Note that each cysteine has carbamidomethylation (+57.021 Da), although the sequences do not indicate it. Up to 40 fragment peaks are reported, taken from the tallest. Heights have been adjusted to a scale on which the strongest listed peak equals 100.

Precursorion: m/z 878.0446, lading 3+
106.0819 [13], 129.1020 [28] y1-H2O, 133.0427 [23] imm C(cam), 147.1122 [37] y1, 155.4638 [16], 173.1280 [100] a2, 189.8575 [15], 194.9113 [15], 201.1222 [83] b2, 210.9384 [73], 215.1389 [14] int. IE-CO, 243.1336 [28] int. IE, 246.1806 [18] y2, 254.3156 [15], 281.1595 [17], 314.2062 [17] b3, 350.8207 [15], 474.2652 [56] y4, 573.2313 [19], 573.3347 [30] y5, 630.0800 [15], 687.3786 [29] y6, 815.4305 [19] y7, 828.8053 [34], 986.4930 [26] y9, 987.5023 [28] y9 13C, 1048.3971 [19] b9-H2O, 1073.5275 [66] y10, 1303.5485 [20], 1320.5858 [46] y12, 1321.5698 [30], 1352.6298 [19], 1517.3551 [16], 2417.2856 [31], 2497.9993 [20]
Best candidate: SIIESCDCTVM(+15.99)SCSGNQNVNNVK, probability 99%
PTMs: oxidation on M11; Elemental formula: C101H170N32O42S4; Mass error: +3.3 ppm; Intensity explained: 64%; Bond coverage: 11 of 22; Measured neutral mass: 2631.112 Da; Order not fixed by the main ion series: S1-I2, E4-M11, S12-C13, G15-N16

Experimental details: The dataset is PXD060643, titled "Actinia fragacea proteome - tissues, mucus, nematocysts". The sample is from Actinia fragacea. Conditions of this sample: extract: SDT buffer protein extract, trypsin digest. Protein digestion was performed with trypsin. Instrument used: Q Exactive HF.